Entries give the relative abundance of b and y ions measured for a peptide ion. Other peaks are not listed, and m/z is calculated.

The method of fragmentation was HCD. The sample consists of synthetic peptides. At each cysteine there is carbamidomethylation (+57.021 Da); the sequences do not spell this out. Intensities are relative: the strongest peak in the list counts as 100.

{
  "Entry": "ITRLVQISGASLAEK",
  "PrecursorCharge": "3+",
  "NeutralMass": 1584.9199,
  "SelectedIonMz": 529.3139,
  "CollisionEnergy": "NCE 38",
  "productMz": [147.113,186.124,215.139,276.155,292.200,347.193,356.229,371.240,460.277,484.324,547.309,583.393,618.346,675.367,711.451,762.399,824.535,875.483],
  "RelativeIntensity": [36,5,5,16,3,37,2,22,12,20,21,62,14,37,100,51,6,10],
  "assignment": ["y1","b3^2+","b2","y2","b5^2+","y3","b6^2+","b3","y4","b4","y5","b5","y6","y7","b6","y8","b7","y9"]
}

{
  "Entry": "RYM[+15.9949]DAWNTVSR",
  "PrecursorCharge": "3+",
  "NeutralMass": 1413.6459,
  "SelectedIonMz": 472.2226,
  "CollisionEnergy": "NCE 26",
  "productMz": [175.119,231.637,234.107,262.151,288.659,291.621,320.172,327.139,361.219,381.698,420.179,462.267,467.207,477.200,527.724,576.310,582.234,653.271,762.389,839.350,953.393],
  "RelativeIntensity": [10,3,4,14,2,13,2,8,28,4,10,45,7,2,7,74,57,100,20,23,8],
  "assignment": ["y1","y4^2+","b3^2+","y2","y5^2+","b4^2+","b2","b5^2+","y3","y6^2+","b6^2+","y4","b3","b7^2+","b8^2+","y5","b4","b5","y6","b6","b7"]
}

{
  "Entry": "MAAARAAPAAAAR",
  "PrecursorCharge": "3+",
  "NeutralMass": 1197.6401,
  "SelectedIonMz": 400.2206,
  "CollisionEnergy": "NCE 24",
  "productMz": [175.119,203.085,278.664,317.193,322.171,388.230,459.267,498.789,534.307,556.320,643.334],
  "RelativeIntensity": [9,9,12,5,3,7,9,86,100,14,13],
  "assignment": ["y1","b2","y6^2+","y3","b7^2+","y4","y5","y11^2+","y12^2+","y6","b7"]
}

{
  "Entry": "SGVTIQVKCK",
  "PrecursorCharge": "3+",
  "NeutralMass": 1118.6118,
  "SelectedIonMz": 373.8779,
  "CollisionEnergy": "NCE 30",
  "productMz": [145.061,147.113,244.129,307.143,331.686,345.177,388.228,435.238,438.752,488.286,516.797,534.307,662.365,775.449,876.497],
  "RelativeIntensity": [43,21,3,68,11,6,34,45,58,14,13,61,100,36,34],
  "assignment": ["b2","y1","b3","y2","y5^2+","b4","y6^2+","y3","y7^2+","y8^2+","y9^2+","y4","y5","y6","y7"]
}

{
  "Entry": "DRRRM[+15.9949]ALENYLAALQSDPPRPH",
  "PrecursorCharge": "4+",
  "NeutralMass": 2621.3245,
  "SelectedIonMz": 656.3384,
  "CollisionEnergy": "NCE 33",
  "productMz": [156.077,253.130,253.645,302.172,359.685,386.865,403.201,409.231,441.219,478.914,502.593,506.283,522.772,526.272,526.939,563.967,579.793,603.336,606.653,635.664,651.352,661.325,674.006,717.867,718.363,753.386,788.904,789.905,805.395,836.440,845.446,909.476,933.454,952.992,1010.505,1046.538,1188.612],
  "RelativeIntensity": [19,11,2,34,1,2,1,2,8,6,11,20,1,5,1,1,7,100,2,3,1,16,2,7,11,15,22,7,13,4,5,1,8,1,1,2,1],
  "assignment": ["y1","y2","y4^2+","y5^2+","y6^2+","b9^3+","y7^2+","y3","b10^3+","b11^3+","b12^3+","y4","b8^2+","b13^3+","y14^3+","b14^3+","b9^2+","y5","b15^3+","b16^3+","y12^2+","b10^2+","b17^3+","b11^2+","y6","b12^2+","b13^2+","y14^2+","y7","y21^3+","b14^2+","b15^2+","y8","b16^2+","b17^2+","y9","y11"]
}

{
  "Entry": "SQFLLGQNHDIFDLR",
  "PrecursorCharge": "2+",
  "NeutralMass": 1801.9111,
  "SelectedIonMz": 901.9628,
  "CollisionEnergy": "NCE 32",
  "productMz": [175.119,216.098,288.203,363.166,403.230,476.250,550.298,607.799,663.382,664.341,720.883,778.409,794.418,915.468,1029.511,1140.543,1157.570,1214.591,1327.675,1440.759,1515.723,1587.828],
  "RelativeIntensity": [44,88,100,77,4,18,14,12,31,5,4,16,6,14,16,13,5,70,42,11,5,5],
  "assignment": ["y1","b2","y2","b3","y3","b4","y4","y10^2+","y5","y11^2+","y12^2+","y6","y13^2+","y7","y8","b10","y9","y10","y11","y12","b13","y13"]
}

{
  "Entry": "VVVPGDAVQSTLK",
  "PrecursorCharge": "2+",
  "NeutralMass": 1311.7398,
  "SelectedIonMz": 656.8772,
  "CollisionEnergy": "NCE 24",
  "productMz": [147.113,199.144,260.197,298.213,395.265,448.277,508.275,557.809,576.335,607.343,638.351,675.404,746.441,861.468,918.489,1015.542,1114.610],
  "RelativeIntensity": [1,51,1,19,1,1,100,39,2,1,1,1,2,1,4,62,6],
  "assignment": ["y1","b2","y2","b3","b4","y4","y10^2+","y11^2+","y5","y12^2+","b7","y6","y7","y8","y9","y10","y11"]
}

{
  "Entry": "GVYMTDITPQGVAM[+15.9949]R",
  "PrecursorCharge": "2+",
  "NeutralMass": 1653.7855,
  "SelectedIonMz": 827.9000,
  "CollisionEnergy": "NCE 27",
  "productMz": [157.097,175.119,320.160,322.154,387.700,393.191,451.201,549.281,552.249,667.276,677.340,774.393,780.360,875.440,881.407,988.524,1103.551,1204.599,1262.609,1335.640],
  "RelativeIntensity": [3,3,38,3,5,15,7,7,9,8,5,100,8,77,14,23,40,41,4,12],
  "assignment": ["b2","y1","b3","y2","y7^2+","y3","b4","y5","b5","b6","y6","y7","b7","y8","b8","y9","y10","y11","b12","y12"]
}

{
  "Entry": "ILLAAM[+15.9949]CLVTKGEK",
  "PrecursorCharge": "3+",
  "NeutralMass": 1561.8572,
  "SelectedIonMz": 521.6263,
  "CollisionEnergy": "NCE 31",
  "productMz": [147.113,227.175,276.155,331.198,333.177,340.259,411.297,461.272,467.755,541.273,562.320,576.791,612.310,629.369,668.852,708.883,725.394,774.472,789.400,934.503,1081.538,1152.575,1223.612],
  "RelativeIntensity": [15,58,1,1,10,5,1,6,3,16,17,36,57,1,100,1,27,7,2,13,4,4,2],
  "assignment": ["y1","b2","y2","y6^2+","y3","b3","b4","y4","y8^2+","y9^2+","y5","y10^2+","y11^2+","b6","y12^2+","b13^2+","y13^2+","y7","b7","y8","y9","y10","y11"]
}

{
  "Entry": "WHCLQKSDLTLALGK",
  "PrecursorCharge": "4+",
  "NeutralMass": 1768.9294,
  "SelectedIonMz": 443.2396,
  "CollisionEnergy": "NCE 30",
  "productMz": [147.113,159.113,194.631,204.134,251.173,317.218,324.146,388.255,470.727,484.176,501.340,528.240,584.782,597.260,602.387,635.306,725.319,853.414],
  "RelativeIntensity": [29,2,2,83,4,57,41,100,4,12,36,34,15,8,6,10,25,5],
  "assignment": ["y1","y3^2+","y4^2+","y2","y5^2+","y3","b2","y4","b7^2+","b3","y5","b8^2+","b9^2+","b4","y6","b10^2+","b5","b6"]
}

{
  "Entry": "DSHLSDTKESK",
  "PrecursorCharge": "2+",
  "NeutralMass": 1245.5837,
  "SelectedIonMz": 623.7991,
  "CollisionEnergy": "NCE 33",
  "productMz": [147.113,234.145,340.125,453.209,522.770,566.286,592.330,655.268,794.389,907.473],
  "RelativeIntensity": [44,49,100,34,48,26,55,19,72,54],
  "assignment": ["y1","y2","b3","b4","y9^2+","y10^2+","y5","b6","y7","y8"]
}

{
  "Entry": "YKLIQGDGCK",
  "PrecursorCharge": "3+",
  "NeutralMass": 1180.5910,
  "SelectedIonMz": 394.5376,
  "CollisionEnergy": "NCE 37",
  "productMz": [147.113,182.586,240.100,268.610,292.166,307.143,364.165,405.250,479.192,509.771,518.334,536.213,664.272,777.356,890.440],
  "RelativeIntensity": [48,1,3,1,57,44,100,64,23,1,7,59,4,5,2],
  "assignment": ["y1","y3^2+","y4^2+","y5^2+","b2","y2","y3","b3","y4","y9^2+","b4","y5","y6","y7","y8"]
}